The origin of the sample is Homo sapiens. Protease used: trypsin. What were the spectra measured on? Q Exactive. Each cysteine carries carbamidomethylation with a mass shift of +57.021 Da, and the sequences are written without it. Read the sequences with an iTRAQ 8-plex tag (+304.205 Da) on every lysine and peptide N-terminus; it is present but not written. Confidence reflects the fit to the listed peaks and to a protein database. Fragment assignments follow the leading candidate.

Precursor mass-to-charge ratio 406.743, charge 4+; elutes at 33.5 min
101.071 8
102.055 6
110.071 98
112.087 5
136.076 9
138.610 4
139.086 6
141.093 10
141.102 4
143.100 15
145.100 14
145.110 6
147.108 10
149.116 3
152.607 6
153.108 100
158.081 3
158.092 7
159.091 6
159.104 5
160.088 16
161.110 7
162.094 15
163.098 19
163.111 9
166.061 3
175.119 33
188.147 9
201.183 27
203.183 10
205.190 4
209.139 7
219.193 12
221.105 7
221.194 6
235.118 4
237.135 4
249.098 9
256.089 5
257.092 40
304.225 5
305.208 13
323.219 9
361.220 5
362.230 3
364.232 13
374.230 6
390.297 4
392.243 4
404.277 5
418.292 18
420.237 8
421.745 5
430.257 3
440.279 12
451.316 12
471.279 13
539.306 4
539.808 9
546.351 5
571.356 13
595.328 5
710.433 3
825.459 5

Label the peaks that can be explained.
{"101.07": "imm(Q)", "110.07": "imm(H)", "112.09": "imm(R-NH3)", "158.09": "y1-NH3", "175.12": "y1", "361.22": "y3", "364.23": "y6++", "390.30": "a1", "418.29": "b1", "421.75": "y7++", "471.28": "y8++", "539.81": "y9++", "546.35": "b2", "571.36": "y5", "595.33": "y10-NH3++", "710.43": "y6-NH3", "825.46": "y7-NH3"}

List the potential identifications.
1. LQHVDRPLSVR: 99%

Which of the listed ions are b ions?
b1 and b2.

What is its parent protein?
Platelet-derived growth factor receptor beta (PDGFRB, P09619), residues 497 to 507.